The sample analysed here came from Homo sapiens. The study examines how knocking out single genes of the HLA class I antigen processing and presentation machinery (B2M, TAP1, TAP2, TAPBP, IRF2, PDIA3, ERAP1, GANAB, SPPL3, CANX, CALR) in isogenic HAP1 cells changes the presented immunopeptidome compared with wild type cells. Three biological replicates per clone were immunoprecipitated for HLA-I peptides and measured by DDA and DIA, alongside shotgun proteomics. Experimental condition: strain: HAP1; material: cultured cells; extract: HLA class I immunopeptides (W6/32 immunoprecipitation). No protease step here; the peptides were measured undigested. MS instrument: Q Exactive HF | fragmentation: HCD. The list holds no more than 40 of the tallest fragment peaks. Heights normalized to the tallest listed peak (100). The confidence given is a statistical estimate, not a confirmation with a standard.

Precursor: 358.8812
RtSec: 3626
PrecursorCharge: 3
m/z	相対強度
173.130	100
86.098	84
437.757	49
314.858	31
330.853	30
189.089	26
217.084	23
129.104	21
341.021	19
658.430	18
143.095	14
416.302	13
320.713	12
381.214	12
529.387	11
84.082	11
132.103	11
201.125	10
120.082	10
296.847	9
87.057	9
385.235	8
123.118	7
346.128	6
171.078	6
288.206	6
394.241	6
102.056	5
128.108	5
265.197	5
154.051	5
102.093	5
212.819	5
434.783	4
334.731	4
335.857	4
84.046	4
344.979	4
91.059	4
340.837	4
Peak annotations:
ion	m/z
y1 +L	132.103
y2 +R	288.206
y3 +K	416.302
y4 +I	529.387
y4^2	265.197
y5 +E	658.430
y6^2 +E	394.241
y7^2 +S	437.757
b2 +SL	201.125
y5-H2O^2	320.713
y6-H2O^2	385.235
a2	173.130
int SE-CO	189.089
int SE	217.084
int SEE	346.128
immonium E-H2O	84.046
immonium K-NH3	84.082
immonium L/I	86.098
immonium E	102.056
Suggested sequence: SLSEEIKRL (99%)
Modifications: none | Formula: C46H83N13O16 | Monoisotopic mass: 1073.6081 Da | Precursor error: +12.7 ppm | Source protein: Desmoplakin (DSP, P15924) | Order taken from the database: S1-L2